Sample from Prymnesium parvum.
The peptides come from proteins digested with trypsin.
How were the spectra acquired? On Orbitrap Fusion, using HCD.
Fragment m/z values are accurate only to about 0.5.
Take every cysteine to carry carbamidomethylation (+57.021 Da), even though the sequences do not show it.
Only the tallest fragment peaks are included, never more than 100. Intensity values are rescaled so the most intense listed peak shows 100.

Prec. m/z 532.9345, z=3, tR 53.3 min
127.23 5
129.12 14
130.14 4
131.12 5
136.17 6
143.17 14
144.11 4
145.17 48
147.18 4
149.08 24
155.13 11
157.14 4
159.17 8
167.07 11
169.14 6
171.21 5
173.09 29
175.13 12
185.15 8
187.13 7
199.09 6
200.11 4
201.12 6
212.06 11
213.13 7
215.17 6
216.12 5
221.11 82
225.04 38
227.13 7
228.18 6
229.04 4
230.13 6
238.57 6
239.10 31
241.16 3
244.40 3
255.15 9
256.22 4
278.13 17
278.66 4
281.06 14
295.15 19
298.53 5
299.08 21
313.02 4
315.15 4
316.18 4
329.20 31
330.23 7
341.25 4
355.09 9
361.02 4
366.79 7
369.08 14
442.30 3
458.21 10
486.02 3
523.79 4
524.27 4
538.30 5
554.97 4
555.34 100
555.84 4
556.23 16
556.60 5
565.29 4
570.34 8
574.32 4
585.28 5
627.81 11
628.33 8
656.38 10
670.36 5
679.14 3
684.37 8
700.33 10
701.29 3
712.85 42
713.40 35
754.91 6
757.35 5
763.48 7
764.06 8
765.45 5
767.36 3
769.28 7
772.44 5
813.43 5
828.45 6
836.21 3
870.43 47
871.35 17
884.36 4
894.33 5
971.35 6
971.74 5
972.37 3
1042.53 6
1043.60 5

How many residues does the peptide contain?
15 amino acid residues.

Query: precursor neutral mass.
1595.782 Da, calculated as (m/z − 1.00728) × 3.

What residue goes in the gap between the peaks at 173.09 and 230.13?
It works out to 57.04, which fits glycine (G) (residue mass 57.02).

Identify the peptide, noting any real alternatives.
ATGIDRVDVDPEGPR [confident, 99%]

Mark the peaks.
a2	145.17
b2-H2O	155.13
y1-H2O	157.14
b2	173.09
y1	175.13
b3-H2O	212.06
b3	230.13
y2-NH3	255.15
y5 2+	278.13
y3	329.20
y4 or b5	458.21
y5-NH3	538.30
y5	555.34
y10 2+ or b11 2+	570.34
y11 2+	627.81
y6	670.36
y12 2+	684.37
y13 2+	712.85
y14 2+	763.48
b8	828.45
y8	884.36
b10	1042.53
b10 isotope	1043.60

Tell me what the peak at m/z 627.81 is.
The peak at m/z 627.81 is y11 2+: the last 11 residues (DRVDVDPEGPR), charge 2+.